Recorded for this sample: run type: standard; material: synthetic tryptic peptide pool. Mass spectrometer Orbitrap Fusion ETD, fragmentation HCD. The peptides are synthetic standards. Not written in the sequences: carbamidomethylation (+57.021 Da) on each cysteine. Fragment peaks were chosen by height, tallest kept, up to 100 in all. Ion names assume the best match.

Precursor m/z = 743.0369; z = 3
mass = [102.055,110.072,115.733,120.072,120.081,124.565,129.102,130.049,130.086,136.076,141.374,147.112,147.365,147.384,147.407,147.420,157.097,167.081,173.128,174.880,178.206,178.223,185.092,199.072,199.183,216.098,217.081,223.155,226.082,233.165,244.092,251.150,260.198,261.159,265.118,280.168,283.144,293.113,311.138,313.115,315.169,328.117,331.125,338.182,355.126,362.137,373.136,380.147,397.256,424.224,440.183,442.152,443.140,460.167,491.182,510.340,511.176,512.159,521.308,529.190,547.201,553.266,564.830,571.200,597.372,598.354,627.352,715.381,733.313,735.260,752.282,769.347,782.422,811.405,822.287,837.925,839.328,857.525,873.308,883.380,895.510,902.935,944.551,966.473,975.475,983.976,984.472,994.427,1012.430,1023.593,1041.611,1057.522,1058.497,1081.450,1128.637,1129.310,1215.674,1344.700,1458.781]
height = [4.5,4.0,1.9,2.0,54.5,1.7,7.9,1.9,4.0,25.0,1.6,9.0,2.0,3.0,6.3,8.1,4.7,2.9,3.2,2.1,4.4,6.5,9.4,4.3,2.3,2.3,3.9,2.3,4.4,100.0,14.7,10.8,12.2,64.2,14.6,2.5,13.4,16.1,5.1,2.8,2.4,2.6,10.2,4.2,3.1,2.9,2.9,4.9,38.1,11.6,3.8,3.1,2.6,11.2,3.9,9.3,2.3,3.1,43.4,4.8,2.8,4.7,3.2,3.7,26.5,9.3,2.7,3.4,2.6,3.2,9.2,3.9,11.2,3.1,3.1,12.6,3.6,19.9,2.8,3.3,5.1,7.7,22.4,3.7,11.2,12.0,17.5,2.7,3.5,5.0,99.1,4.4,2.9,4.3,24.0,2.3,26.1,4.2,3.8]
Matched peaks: y1 +K (147.11) | y2 +L (260.20) | y3 +H (397.26) | y4 +I (510.34) | y5 +S (597.37) | y7 +IF (857.53) | y8 +S (944.55) | y9 +P (1041.61) | y9^2+ (521.31) | y10 +S (1128.64) | y10^2+ (564.83) | y11 +S (1215.67) | y12 +E (1344.70) | y13 +N (1458.78) | y15^2+ +SE (837.93) | y17^2+ +YE (983.98) | y18^2+ +F (1057.52) | b2 +IF (261.16) | b3 +Y (424.22) | b4 +E (553.27) | b6 +SE (769.35) | b7 +N (883.38) | b8 +E (1012.43) | b17^2+ (984.47) | y1-18 (129.10) | y1-17 (130.09) | y9-18 (1023.59) | b8-18 (994.43) | b9-18 (1081.45) | a2 (233.17) | int(SP-28) (157.10) | int(SP-18) (167.08) | int(SP) (185.09) | int(ES-18) (199.07) | int(EN-28) (216.10) | int(ES) (217.08) | int(IH-28) (223.16) | int(EN-18) (226.08) | int(EN) (244.09) | int(IH) (251.15) | int(YE-28) (265.12) | int(FY-28) (283.14) | int(YE) (293.11) | int(FY) (311.14) | int(SEN-18) (313.12) | int(SEN) (331.13) | int(SIH) (338.18) | int(ENE-18) (355.13) | int(YES-18) (362.14) | int(ENE) (373.14) | int(YES) (380.15) | int(FYE) (440.18) | int(ESEN) (460.17) | immonium E (102.06) | immonium H (110.07) | immonium F (120.08) | immonium Y (136.08)
Possible identities:
* IFYESENESSPSIFSIHLK (99%)
Formula: C102H151N23O33
Precursor mass error: +2.0 ppm
Backbone bonds with an ion: 16 of 18
Measured neutral mass: 2226.089 Da